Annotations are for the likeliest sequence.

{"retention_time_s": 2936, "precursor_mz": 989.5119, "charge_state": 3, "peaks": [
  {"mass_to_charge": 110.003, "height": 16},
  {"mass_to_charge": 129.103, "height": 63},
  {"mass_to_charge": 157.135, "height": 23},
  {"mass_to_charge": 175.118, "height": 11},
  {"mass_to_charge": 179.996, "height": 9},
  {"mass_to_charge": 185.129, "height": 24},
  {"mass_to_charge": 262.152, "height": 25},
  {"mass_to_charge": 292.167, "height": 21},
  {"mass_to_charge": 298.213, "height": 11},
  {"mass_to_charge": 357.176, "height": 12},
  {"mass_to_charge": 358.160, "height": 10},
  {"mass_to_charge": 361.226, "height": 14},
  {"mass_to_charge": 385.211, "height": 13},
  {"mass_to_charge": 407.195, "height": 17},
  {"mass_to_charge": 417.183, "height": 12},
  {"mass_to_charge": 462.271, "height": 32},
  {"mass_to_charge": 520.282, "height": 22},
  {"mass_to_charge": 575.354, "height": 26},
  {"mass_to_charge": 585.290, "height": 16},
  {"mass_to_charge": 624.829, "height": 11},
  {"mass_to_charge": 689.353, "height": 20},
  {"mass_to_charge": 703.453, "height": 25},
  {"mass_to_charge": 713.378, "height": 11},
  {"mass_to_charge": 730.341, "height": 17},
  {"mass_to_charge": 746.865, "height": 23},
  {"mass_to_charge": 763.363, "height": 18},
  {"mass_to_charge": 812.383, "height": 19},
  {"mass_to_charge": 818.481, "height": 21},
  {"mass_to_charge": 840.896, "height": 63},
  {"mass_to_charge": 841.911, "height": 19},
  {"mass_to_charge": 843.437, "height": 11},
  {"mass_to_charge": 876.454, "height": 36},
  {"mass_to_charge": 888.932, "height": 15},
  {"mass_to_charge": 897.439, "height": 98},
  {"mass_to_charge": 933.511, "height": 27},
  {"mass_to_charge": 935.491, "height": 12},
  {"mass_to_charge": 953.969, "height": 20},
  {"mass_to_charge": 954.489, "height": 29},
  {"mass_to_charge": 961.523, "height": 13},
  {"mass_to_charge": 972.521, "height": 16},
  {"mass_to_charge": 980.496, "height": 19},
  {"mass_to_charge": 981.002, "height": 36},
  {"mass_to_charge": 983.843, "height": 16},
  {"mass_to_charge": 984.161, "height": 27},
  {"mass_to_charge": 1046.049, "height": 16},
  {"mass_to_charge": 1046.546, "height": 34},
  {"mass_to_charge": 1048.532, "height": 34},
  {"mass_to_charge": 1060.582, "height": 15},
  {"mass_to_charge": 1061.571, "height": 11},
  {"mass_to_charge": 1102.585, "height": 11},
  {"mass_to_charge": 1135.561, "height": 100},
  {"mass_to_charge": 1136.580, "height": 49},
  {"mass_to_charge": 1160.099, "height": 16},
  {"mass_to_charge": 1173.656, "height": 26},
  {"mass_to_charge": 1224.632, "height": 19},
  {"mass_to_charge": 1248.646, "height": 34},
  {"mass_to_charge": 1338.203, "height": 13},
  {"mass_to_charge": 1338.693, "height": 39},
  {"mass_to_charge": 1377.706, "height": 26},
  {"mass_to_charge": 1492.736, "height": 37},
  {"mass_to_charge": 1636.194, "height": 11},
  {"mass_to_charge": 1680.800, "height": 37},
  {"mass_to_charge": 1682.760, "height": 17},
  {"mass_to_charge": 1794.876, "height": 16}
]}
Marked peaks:
ion	m/z
y1 +R	175.118
y2 +S	262.152
y3 +V	361.226
y4 +T	462.271
y5 +L	575.354
y6 +K	703.453
y7 +D	818.481
y8 +D	933.511
y9 +D	1048.532
y10 +S	1135.561
y11 +L	1248.646
y11^2	624.829
y12 +E	1377.706
y12^2	689.353
y13 +D	1492.736
y13^2	746.865
y14^2 +M	812.383
y15 +G	1680.800
y15^2	840.896
y16^2 +L	897.439
y17^2 +I	953.969
y19^2 +IA	1046.049
y20^2 +I	1102.585
y21^2 +D	1160.099
y24^2 +DLQ	1338.203
b2 +YK	292.167
b3 +D	407.195
b4 +L	520.282
b6 +QD	763.363
b7 +I	876.454
b9 +IA	1060.582
b10 +I	1173.656
y16-NH3^2	888.932
y18-H2O^2	980.496
y18-NH3^2	981.002
b8-NH3	972.521
parent-NH3^3	983.843
int. IA-CO	157.135
int. IA	185.129
int. IIA	298.213
int. LGMD	417.183
y19^2 M+1	1046.546
Best hit: YKDLQDIIAILGMDELSDDDKLTVSR
How sure: very strong
Calculated monoisotopic mass: 2965.4954 Da | Bonds covered: 23 of 25 | Protein match: ATP synthase subunit beta (atpD, A0A4P6I4U9) | Neutral mass: 2965.514 Da | Stretches of unproven order: Y1-K2, I8-A9

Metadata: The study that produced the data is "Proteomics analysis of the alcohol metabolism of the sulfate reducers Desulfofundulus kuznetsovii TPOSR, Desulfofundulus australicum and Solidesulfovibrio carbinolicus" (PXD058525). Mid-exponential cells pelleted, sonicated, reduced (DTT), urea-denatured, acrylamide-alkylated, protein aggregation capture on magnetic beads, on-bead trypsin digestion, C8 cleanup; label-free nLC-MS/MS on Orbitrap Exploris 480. Sample details: material: cells; genotype: wild type; treatment: electron donor: methanol; dose: 20 mM; medium: sulfate basal medium with cobalt and vitamin B12; time: mid-exponential phase. Digest: trypsin. These are HCD spectra acquired on Orbitrap Exploris 480.